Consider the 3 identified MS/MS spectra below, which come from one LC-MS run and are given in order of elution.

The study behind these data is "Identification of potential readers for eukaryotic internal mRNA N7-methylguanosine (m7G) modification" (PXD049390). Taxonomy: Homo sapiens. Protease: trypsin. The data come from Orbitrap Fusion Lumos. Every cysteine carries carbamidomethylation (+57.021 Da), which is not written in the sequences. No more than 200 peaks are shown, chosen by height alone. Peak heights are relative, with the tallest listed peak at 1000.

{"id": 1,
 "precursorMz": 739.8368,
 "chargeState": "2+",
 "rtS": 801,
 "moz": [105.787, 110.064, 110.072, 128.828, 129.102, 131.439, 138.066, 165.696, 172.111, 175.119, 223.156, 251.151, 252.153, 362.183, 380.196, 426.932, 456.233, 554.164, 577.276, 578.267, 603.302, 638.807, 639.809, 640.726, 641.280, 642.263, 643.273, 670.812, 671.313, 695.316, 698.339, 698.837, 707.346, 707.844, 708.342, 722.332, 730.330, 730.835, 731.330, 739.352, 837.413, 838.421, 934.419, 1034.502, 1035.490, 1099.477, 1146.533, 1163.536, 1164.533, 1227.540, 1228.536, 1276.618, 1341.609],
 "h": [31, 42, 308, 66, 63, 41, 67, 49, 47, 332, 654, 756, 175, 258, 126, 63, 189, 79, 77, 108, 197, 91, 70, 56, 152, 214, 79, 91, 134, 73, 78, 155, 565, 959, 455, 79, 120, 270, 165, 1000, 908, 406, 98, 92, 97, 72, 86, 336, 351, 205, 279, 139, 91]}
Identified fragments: 175.119 y1 +R, 456.233 y4 +GSH, 603.302 y5 +F, 837.413 y7 +PH, 1099.477 y9 +M[Oxidation]N[Deamidated], 1228.536 y10 +E, 1341.609 y11 +L, 671.313 y11 2+, 251.151 b2 +HL, 380.196 b3 +E, 642.263 b5 +M[Oxidation]N[Deamidated], 934.419 y8-H2O, 362.183 b3-H2O, 223.156 a2, 730.835 precursor-H2O 2+, 110.072 imm H, 252.153 b2 isotope, 731.330 precursor-H2O 2+ isotope, 838.421 y7 isotope
Plausible peptides:
1. HLEM[Oxidation]N[Deamidated]PHFGSHR (very strong, 98%)
Precursor mass error: +4.7 ppm
Backbone bonds with an ion: 7 of 11

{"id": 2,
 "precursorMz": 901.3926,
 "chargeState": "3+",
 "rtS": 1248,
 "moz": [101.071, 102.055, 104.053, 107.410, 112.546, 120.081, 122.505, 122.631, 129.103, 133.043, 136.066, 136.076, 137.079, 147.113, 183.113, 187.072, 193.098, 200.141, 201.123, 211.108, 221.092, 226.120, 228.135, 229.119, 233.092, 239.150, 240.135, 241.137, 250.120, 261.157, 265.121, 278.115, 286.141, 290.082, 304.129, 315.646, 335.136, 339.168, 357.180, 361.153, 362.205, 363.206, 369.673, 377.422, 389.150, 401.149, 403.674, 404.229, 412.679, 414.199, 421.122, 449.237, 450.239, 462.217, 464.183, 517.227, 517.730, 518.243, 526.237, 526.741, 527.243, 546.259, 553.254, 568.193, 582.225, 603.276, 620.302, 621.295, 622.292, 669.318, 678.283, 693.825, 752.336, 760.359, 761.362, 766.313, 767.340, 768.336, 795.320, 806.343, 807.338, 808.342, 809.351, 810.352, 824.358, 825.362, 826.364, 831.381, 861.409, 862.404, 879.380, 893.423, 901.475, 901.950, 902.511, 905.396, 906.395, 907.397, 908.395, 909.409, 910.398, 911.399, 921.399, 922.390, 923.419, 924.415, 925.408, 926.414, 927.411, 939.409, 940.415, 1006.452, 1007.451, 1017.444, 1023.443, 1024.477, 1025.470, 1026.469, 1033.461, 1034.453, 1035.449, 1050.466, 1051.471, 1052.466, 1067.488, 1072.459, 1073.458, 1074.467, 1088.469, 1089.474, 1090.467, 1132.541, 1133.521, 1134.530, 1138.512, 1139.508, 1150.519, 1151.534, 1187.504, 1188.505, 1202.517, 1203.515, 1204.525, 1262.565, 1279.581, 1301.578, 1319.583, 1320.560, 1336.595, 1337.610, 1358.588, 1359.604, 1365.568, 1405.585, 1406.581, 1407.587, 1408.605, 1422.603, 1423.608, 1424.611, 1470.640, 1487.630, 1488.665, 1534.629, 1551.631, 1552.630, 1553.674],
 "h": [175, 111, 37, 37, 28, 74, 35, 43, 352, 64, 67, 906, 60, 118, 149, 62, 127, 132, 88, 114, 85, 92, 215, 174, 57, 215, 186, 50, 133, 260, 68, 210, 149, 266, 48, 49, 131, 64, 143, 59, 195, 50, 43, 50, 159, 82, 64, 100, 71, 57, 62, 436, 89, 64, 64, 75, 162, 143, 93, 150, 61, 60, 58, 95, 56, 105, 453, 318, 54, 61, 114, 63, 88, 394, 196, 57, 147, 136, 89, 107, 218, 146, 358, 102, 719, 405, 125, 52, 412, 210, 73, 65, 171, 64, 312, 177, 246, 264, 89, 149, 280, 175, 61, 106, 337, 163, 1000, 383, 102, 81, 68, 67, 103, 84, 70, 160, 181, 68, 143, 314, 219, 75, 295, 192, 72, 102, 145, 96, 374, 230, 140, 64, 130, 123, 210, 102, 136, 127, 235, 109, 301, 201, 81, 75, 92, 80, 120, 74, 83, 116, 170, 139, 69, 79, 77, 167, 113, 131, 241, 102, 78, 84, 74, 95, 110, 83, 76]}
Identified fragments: 147.113 y1 +K, 261.157 y2 +N, 362.205 y3 +T, 449.237 y4 +S, 620.302 y6 +GN, 767.340 y7 +M[Oxidation], 925.408 y9 +TG, 1088.469 y10 +Y, 1202.517 y11 +N, 1365.568 y12 +Y, 1422.603 y13 +G, 1551.631 y14 +E, 404.229 b3 +QKF, 824.358 b6 +MCE, 412.679 b6 2+, 923.419 b7 +V, 462.217 b7 2+, 1051.471 b8 +Q, 526.237 b8 2+, 1279.581 b10 +VE, 1336.595 b11 +G, 939.409 b15 2+, 129.103 y1-H2O, 546.259 y5-NH3, 603.276 y6-NH3, 760.359 y8-CH4SO, 807.338 y8-NH3, 861.409 y9-CH4SO, 907.397 y9-H2O, 1024.477 y10-CH4SO, 1138.512 y11-CH4SO, 1301.578 y12-CH4SO, 1405.585 y13-NH3, 1534.629 y14-NH3, 239.150 b2-H2O, 240.135 b2-NH3, 120.081 b2-H2O 2+, 518.243 b4-NH3, 678.283 b5-NH3, 806.343 b6-H2O, 403.674 b6-H2O 2+, 905.396 b7-H2O, 906.395 b7-NH3, 1033.461 b8-H2O, 1034.453 b8-NH3, 517.227 b8-H2O 2+, 517.730 b8-NH3 2+, 1132.541 b9-H2O, 1133.521 b9-NH3, 1262.565 b10-NH3, 1319.583 b11-NH3, 101.071 a1, 187.072 int(EG), 193.098 int(GY-CO), 200.141 int(VQ-CO), 201.123 int(EV-CO), 211.108 int(EV-H2O), 221.092 int(GY), 228.135 int(VQ), 229.119 int(EV), 250.120 int(YN-CO), 265.121 int(YT), 278.115 int(YN), 286.141 int(VEG), 290.082 int(CE), 335.136 int(GYN), 339.168 int(EVQ-H2O), 357.180 int(EVQ), 389.150 int(CEV), 414.199 int(QVEG), 421.122 int(MCE), 568.193 int(FMCE), 102.055 imm E, 104.053 imm M, 133.043 imm C(cam), 136.076 imm Y, 137.079 imm Y isotope, 241.137 b2-NH3 isotope, 363.206 y3 isotope, 450.239 y4 isotope, 526.741 b8 2+ isotope, 527.243 b8 2+ 2nd isotope, 761.362 y8-CH4SO isotope, 768.336 y7 isotope, 808.342 y8-NH3 isotope, 825.362 b6 isotope, 826.364 b6 2nd isotope, 908.395 y9-H2O isotope, 924.415 b7 isotope, 926.414 y9 isotope, 927.411 y9 2nd isotope, 1035.449 b8-NH3 isotope, 1052.466 b8 isotope, 1089.474 y10 isotope, 1134.530 b9-NH3 isotope, 1139.508 y11-CH4SO isotope, 1203.515 y11 isotope, 1204.525 y11 2nd isotope, 1337.610 b11 isotope, 1406.581 y13-NH3 isotope, 1423.608 y13 isotope, 1424.611 y13 2nd isotope, 1552.630 y14 isotope
Plausible peptides:
1. QKFMCEVQVEGYNYTGM[Oxidation]GNSTNK as its M+1 isotope (very strong, 99%)
Backbone bonds with an ion: 17 of 22

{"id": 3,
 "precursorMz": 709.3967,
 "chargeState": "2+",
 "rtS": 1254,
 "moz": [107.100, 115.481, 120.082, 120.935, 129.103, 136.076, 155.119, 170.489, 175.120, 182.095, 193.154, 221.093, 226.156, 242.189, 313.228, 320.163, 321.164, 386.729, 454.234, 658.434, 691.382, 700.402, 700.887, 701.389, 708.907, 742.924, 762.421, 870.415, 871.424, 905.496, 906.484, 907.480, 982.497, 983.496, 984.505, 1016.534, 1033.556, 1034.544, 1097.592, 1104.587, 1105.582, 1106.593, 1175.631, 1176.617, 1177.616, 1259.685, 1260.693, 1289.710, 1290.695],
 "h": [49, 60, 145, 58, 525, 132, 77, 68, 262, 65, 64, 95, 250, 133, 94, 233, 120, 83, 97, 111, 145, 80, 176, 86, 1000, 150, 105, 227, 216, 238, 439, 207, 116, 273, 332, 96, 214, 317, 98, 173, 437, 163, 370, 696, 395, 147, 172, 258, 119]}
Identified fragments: 175.120 y1 +R, 658.434 y6, 905.496 y8 +SC, 1034.544 y9 +Q[Deamidated], 1105.582 y10 +A, 1176.617 y11 +A, 1289.710 y12 +L, 242.189 b2 +KL, 313.228 b3 +A, 1016.534 y9-H2O, 700.402 precursor-H2O 2+, 700.887 precursor-NH3 2+, 701.389 precursor-NH3 2+ isotope, 1106.593 y10 isotope, 1177.616 y11 isotope
Plausible peptides:
1. KLAAQ[Deamidated]SCALSLVR (strong, 90%)
Precursor mass error: +2.1 ppm
Backbone bonds with an ion: 7 of 12